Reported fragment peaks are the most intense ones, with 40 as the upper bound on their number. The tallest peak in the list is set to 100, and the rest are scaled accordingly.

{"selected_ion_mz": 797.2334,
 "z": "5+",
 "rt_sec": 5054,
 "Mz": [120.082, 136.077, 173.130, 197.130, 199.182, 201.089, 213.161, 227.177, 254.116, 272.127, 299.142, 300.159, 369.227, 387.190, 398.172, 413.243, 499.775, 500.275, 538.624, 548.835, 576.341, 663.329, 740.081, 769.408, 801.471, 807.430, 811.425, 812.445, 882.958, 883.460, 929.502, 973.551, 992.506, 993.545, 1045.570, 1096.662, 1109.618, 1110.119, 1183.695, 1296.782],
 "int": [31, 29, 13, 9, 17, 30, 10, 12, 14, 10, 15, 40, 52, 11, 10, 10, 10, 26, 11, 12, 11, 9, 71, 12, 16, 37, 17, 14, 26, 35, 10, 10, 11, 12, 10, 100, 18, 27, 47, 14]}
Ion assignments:
y5	576.341
y20^2+	1109.618
y20^3+	740.081
b2	201.089
b3	272.127
b17^2+	882.958
b3-H2O	254.116
b5-H2O	398.172
imm. F	120.082
b17^2+ 13C	883.460
y20^2+ 13C	1110.119
Putative peptide: [+42.0106]-ASASGAMAKHEQILVLDPPTDLKFKGPFTDVVTTNLK
P(correct): 0.60
Not ruled out: none

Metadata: The biological source of the sample is Homo sapiens. Experimental condition: extract: whole proteome; method: triplex SILAC (light/medium/heavy), basic reversed-phase fractionation, Q Exactive; silac mix: light lenalidomide 1 uM, medium lenalidomide 10 uM, heavy DMSO; fraction: 01. Digest: trypsin. Fragmentation | HCD.